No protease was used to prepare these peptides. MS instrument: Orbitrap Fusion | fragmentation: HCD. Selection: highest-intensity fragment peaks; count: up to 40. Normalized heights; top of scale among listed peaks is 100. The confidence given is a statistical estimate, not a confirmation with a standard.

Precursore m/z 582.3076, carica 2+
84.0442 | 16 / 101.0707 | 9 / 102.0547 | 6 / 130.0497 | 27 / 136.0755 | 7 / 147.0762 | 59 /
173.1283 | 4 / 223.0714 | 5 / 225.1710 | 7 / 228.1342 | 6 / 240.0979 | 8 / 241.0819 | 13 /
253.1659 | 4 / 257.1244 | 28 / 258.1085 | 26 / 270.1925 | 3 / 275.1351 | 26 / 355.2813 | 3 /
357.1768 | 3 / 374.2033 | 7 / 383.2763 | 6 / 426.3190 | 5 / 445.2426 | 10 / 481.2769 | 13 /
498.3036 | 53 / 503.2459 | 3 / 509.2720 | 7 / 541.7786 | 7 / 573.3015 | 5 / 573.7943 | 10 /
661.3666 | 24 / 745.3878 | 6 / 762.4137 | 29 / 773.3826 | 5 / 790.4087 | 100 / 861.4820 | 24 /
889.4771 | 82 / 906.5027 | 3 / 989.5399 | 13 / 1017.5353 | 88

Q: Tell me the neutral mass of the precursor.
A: Taking the proton mass 1.00728 off the m/z and then multiplying by 2 gives 1162.601 Da.

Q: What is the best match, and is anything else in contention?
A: RLLDYEVQQ
Chance of being right: 99%
Also possible: none

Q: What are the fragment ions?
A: 790.4087 [b6], 1017.5353 [b8], 889.4771 [b7], 147.0762 [y1], 498.3036 [b4], 762.4137 [a6], 257.1244 [y2-H2O], 130.0497 [y1-NH3], 275.1351 [y2], 258.1085 [y2-NH3], 661.3666 [b5], 861.4820 [a7], 84.0442 [imm. E-H2O], 481.2769 [b4-NH3], 989.5399 [a8], 445.2426 [b7++], 573.7943 [parent-NH3++], 101.0707 [imm. Q], 136.0755 [imm. Y], 509.2720 [b8++], 374.2033 [y3], 228.1342 [internal VQ], 383.2763 [b3], 102.0547 [imm. E], 573.3015 [parent-H2O++], 773.3826 [b6-NH3], 253.1659 [b2-NH3], 357.1768 [y3-NH3], 503.2459 [y4], 355.2813 [a3], 270.1925 [b2]